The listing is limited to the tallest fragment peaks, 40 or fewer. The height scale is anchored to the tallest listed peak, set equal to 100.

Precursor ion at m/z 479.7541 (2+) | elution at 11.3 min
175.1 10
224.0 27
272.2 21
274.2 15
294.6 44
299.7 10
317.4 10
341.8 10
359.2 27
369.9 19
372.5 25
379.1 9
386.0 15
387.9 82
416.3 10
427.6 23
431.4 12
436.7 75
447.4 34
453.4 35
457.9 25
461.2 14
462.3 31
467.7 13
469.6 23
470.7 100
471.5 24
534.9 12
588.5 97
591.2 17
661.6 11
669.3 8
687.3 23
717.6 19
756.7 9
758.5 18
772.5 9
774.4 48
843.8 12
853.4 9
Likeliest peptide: SPGETSKPR
Chance of being right: 0.90
PTMs: none | Chemical formula: C39H67N13O15 | Calculated mass: 957.4880 Da | Precursor error: +5.9 ppm | Measured neutral mass: 957.494 Da | Residues whose order the peaks leave open: T5-K7
Fragment matches: 175.1 y1, 272.2 y2, 588.5 y5, 294.6 y5^2+, 717.6 y6, 359.2 y6^2+, 774.4 y7, 387.9 y7^2+, 436.7 y8^2+, 687.3 b7, 853.4 y8-H2O, 224.0 b3-H2O, 669.3 b7-H2O, 470.7 p-H2O^2+

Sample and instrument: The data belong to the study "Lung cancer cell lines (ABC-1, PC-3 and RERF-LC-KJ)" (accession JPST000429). The material is from Homo sapiens. Sample details: strain: ABC-1; material: cells; health: lung adenocarcinoma. Protease: trypsin. How were the spectra acquired? On LTQ Orbitrap, using CID. Fragment tolerance: 0.5 m/z.